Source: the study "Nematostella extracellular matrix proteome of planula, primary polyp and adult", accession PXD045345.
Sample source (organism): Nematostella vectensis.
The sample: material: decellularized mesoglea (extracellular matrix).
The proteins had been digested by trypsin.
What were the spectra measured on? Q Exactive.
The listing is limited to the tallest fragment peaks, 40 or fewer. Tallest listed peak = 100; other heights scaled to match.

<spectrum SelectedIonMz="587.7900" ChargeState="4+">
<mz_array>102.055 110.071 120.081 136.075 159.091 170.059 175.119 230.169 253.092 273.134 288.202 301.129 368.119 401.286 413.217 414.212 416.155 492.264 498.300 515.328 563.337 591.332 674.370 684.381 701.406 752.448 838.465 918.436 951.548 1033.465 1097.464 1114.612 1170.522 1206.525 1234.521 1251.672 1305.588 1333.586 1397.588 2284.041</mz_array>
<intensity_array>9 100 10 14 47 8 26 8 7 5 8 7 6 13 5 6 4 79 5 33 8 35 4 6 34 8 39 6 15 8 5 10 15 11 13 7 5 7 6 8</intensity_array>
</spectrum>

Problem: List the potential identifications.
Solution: [+229.1629]-FDVM[+15.9949]EDDHYIHWNLIR (99%)

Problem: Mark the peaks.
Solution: imm E at 102.055; imm H at 110.071; imm F at 120.081; imm Y at 136.075; imm W at 159.091; y1 at 175.119; whole tag at 230.169; int. DH at 253.092; int. HY-CO at 273.134; y2 at 288.202; int. HY at 301.129; int. DDH at 368.119; y3 at 401.286; int. HYI at 414.212; int. DHY at 416.155; b2 at 492.264; y4-NH3 at 498.300; y4 at 515.328; a3 at 563.337; b3 at 591.332; b4-CH4SO at 674.370; y5-NH3 at 684.381; y5 at 701.406; y6 at 838.465; b6-CH4SO at 918.436; y7 at 951.548; b7-CH4SO at 1033.465; b7 at 1097.464; y8 at 1114.612; b8-CH4SO at 1170.522; a8 at 1206.525; b8 at 1234.521; y9 at 1251.672; b9-CH4SO at 1333.586; b9 at 1397.588